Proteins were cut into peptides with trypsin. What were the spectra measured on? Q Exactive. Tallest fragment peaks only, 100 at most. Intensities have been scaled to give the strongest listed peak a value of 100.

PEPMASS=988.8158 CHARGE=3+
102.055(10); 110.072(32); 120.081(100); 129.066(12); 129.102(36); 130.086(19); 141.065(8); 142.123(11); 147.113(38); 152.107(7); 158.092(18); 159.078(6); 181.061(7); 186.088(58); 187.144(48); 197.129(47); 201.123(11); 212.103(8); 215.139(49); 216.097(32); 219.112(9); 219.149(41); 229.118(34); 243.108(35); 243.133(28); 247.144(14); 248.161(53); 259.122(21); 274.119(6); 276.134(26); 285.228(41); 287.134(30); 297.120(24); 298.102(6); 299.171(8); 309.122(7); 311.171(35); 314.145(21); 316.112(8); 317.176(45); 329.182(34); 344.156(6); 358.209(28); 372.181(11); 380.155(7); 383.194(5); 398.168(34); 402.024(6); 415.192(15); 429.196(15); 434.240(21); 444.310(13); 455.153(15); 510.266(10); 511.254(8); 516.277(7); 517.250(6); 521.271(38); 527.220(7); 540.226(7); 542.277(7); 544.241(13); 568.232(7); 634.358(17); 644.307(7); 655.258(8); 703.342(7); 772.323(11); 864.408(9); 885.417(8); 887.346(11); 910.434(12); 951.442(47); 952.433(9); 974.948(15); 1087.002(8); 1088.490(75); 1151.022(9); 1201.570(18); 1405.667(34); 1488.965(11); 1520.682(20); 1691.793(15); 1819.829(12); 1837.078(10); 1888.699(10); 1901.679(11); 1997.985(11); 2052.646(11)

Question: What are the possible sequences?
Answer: ITNAGAFVELEEGIDGFLHSDDISWTK (99%)

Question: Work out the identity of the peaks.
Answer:
y(1) 147.113
y(2) 248.161
y(3) 434.240
y(4) 521.271
y(5) 634.358
y(7) 864.408
y(8) 951.442
y(9) 1088.490
y(12) 1405.667
y(12) 2+ 703.342
y(16) 1819.829
y(16) 2+ 910.434
y(17) 2+ 974.948
b(2) 215.139
b(3) 329.182
y(1)-H2O 129.102
y(1)-NH3 130.086
y(19)-H2O 2+ 1087.002
b(2)-H2O 197.129
b(3)-H2O 311.171
b(4)-NH3 383.194
b(6)-H2O 510.266
b(6)-NH3 511.254
a(2) 187.144
internal AG 129.066
internal NA-CO 158.092
internal NA 186.088
internal IS 201.123
internal TN 216.097
internal AF 219.112
internal FV-CO 219.149
internal VE 229.118
internal NAG 243.108
internal EL 243.133
internal FV 247.144
internal SW 274.119
internal GAF 276.134
internal TNA 287.134
internal EEG-H2O 298.102
internal NAGA 314.145
internal EEG 316.112
internal TNAG 344.156
internal LEEG 429.196
internal HSDD 455.153
E immonium 102.055
H immonium 110.072
F immonium 120.081

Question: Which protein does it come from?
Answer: Cytidylate kinase (rpsA, A0A0B7GP67, Treponema phagedenis), residues 616 to 642.